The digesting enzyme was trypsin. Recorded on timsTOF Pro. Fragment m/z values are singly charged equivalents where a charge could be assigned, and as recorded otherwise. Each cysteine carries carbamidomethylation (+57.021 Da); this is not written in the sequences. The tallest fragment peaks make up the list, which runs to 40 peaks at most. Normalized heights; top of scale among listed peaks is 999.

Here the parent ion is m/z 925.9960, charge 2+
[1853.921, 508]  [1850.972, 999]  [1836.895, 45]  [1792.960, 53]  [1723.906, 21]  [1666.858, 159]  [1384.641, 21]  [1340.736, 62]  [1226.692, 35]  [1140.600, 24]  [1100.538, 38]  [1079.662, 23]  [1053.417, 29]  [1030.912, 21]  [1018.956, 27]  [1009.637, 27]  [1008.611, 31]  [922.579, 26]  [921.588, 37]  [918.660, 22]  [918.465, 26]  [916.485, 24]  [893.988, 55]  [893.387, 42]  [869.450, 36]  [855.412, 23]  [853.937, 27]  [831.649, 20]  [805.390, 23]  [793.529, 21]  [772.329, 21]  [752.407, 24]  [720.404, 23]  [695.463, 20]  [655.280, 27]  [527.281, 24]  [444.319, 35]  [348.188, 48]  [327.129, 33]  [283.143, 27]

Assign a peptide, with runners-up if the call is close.
LAYYNM[Oxidation]ASGAVIHLALK
Probability: 0.99
Other contenders: none in contention

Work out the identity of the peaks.
m/z 348.188: b3
m/z 444.319: y4
m/z 720.404: y14-CH4SO^2
m/z 752.407: y14^2
m/z 772.329: b6
m/z 793.529: y7
m/z 869.450: y16^2
m/z 921.588: y9
m/z 1008.611: y10
m/z 1079.662: y11
m/z 1226.692: y12
m/z 1340.736: y13
m/z 1666.858: y15
m/z 1850.972: precursor

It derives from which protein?
Splicing factor 3A subunit 1 (Sf3a1, Q8K4Z5), residues 768 to 784.

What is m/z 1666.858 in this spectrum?
The peak at m/z 1666.858 is y15: the last 15 residues (YYNMASGAVIHLALK), charge 1+.

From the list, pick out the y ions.
y4, y7, y9, y10, y11, y12, y13, y14, y15 and y16.